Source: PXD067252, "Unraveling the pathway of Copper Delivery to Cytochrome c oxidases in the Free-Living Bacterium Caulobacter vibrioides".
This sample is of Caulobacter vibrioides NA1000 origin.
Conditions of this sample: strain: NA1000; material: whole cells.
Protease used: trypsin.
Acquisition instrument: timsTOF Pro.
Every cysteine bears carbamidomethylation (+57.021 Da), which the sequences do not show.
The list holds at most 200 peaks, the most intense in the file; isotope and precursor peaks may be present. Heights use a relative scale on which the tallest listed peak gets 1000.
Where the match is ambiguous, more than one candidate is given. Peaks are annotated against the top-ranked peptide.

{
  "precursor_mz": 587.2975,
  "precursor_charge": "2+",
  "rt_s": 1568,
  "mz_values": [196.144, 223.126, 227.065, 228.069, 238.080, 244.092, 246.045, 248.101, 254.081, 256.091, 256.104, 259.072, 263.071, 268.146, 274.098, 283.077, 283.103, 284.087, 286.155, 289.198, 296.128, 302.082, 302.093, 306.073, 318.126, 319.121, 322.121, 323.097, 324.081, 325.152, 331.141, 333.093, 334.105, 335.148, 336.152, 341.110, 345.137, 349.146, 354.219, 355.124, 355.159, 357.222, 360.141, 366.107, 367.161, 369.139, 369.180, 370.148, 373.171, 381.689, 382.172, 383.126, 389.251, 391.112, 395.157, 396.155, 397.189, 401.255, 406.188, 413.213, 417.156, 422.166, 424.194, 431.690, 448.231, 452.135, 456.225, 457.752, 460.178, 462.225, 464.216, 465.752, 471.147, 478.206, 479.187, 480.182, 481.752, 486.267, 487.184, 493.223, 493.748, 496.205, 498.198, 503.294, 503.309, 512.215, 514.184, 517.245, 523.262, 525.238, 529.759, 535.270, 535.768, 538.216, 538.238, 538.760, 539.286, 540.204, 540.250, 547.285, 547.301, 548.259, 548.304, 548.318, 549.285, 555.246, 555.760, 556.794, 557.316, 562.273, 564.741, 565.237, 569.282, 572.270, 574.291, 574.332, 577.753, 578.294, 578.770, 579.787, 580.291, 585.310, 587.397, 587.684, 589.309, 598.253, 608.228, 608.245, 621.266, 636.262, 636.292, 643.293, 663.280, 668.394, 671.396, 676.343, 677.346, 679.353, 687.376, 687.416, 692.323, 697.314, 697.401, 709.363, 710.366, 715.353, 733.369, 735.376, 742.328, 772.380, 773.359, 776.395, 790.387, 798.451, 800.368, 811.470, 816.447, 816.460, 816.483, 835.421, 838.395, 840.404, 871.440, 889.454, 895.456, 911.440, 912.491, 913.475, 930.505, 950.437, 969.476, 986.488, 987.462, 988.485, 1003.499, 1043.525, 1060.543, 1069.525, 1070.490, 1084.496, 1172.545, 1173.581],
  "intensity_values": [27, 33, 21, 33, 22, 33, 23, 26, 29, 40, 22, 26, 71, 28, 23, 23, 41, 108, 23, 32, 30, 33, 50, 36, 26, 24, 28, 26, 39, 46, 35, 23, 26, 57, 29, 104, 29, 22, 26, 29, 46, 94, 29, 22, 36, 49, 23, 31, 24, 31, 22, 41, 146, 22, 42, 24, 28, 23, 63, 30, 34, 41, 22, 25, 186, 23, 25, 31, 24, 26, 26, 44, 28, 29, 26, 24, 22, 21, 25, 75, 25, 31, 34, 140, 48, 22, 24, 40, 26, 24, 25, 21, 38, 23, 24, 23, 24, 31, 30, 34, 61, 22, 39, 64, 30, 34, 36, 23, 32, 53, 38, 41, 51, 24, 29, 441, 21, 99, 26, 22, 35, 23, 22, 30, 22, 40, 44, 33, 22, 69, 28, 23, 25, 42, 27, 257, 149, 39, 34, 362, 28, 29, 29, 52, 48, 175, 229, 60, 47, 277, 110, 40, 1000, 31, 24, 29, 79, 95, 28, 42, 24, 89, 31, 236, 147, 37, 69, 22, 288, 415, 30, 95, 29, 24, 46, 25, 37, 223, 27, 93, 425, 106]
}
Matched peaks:
- y3, 389.251
- y4, 503.294
- y5, 574.332
- y6, 687.416
- y7, 816.460
- y8, 930.505
- y8 2+, 465.752
- b2, 244.092
- b4, 487.184
- y4-NH3, 486.267
- y7-H2O, 798.451
- y8-H2O, 912.491
- y8-NH3, 913.475
- b2-NH3, 227.065
- b3-NH3, 341.110
- precursor-H2O 2+, 578.294
- precursor, 1173.581
Shortlist:
* NENELANTLR, probability 99%
Mods: none
Elemental formula: C47H80N16O19
Monoisotopic mass: 1172.5786 Da
Matched intensity: 18%
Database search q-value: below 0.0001
Precursor neutral mass: 1172.580 Da
Stretches of unproven order: N1-E2, T8-R10